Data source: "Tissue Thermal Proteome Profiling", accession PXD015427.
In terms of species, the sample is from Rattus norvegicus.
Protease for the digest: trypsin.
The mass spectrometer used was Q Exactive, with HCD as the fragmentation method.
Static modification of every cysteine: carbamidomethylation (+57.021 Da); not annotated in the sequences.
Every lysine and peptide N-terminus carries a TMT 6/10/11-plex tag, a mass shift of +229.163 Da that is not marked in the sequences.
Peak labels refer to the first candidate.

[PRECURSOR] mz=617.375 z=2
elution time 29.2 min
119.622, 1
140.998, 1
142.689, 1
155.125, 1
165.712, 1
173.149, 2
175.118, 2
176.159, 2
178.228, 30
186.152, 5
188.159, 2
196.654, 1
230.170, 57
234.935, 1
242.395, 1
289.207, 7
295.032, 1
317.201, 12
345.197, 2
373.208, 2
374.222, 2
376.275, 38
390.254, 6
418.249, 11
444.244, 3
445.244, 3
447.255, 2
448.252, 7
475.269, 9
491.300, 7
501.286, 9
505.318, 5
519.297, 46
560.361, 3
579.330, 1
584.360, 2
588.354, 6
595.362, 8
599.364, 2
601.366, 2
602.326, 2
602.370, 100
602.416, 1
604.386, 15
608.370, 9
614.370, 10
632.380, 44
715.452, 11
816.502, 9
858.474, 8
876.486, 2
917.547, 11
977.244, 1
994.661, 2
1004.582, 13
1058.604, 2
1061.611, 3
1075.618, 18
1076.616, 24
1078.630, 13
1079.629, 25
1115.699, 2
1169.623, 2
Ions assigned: 376.275 is y1 +K; 505.318 is y2 +E; 602.370 is y3 +P; 715.452 is y4 +L; 816.502 is y5 +T; 917.547 is y6 +T; 317.201 is b1 +S; 418.249 is b2 +T; 519.297 is b3 +T; 632.380 is b4 +L; 858.474 is b6 +PE; 584.360 is y3-H2O; 501.286 is b3-H2O; 614.370 is b4-H2O; 289.207 is a1; 390.254 is a2; 491.300 is a3; 604.386 is a4; 608.370 is precursor-H2O^2; 230.170 is intact tag
Peptide call: STTLPEK, probability 99%
Modified residues: only the fixed ones
Chemical formula: C49[13C]8H98N10[15N]2O17
Cleavages seen: 6 of 6
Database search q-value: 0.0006
Protein match: Calcium-binding and spermatid-specific protein 1 (Cabs1, Q68FX6)
Protein positions: 86-92
Stretches of unproven order: none